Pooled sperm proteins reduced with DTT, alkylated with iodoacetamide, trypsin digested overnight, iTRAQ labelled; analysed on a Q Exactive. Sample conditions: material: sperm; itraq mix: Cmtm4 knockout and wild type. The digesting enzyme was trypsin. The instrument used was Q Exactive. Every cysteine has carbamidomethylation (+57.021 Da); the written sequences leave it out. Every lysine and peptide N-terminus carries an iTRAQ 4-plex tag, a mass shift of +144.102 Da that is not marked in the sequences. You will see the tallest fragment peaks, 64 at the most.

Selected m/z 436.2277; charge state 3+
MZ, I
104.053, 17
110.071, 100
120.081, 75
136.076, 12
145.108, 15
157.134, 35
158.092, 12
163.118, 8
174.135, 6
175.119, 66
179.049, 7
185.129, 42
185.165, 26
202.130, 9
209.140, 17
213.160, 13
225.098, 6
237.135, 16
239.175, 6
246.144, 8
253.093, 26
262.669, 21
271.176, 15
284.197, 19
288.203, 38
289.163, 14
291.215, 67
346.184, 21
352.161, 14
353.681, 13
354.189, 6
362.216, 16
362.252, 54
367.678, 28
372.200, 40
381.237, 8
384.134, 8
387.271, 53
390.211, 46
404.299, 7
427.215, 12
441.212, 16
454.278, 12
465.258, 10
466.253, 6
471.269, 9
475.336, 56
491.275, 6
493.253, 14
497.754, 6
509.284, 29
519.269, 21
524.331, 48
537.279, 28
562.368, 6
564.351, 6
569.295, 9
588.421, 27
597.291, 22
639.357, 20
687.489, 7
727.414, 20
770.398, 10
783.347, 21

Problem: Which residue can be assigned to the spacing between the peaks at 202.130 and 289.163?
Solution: The spacing of 87.033 matches serine (S), whose residue mass is 87.032.

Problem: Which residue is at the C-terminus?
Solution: R, arginine.

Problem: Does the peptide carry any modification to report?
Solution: None to report.

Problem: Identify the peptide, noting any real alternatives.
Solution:
#1 GSTFMDHVLR - near certain, 99%

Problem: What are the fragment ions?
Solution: 104.053: imm M, 110.071: imm H, 120.081: imm F, 145.108: intact tag, 158.092: y1-NH3, 174.135: a1, 175.119: y1, 185.165: int VL-CO, 202.130: b1, 209.140: int HV-CO, 213.160: int VL, 225.098: int DH-CO, 237.135: int HV, 253.093: int DH, 262.669: y4^2, 271.176: y2-NH3, 288.203: y2, 289.163: b2, 352.161: int DHV, 362.216: a3, 372.200: b3-H2O, 384.134: int MDH, 387.271: y3, 390.211: b3, 509.284: a4, 519.269: b4-H2O, 524.331: y4, 537.279: b4, 639.357: y5, 770.398: y6, 783.347: b6